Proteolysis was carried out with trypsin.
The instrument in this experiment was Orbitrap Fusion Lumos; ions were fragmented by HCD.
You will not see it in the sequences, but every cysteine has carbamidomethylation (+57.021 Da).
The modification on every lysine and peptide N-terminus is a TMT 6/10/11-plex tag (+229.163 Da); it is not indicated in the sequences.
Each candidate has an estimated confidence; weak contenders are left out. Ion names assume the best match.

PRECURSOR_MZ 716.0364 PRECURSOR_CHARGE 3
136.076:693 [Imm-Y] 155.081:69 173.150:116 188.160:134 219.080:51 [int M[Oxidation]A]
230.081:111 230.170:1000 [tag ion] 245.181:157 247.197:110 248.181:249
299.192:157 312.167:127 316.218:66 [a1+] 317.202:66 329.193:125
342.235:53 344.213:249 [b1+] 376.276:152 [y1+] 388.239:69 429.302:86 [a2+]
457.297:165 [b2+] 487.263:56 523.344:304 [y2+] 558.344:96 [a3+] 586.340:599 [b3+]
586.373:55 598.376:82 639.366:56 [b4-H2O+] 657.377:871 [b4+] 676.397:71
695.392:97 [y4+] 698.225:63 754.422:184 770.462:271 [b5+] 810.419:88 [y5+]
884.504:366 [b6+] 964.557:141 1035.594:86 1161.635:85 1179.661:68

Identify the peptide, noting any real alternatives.
NLEAINYM[Oxidation]AADGDFK, 0.99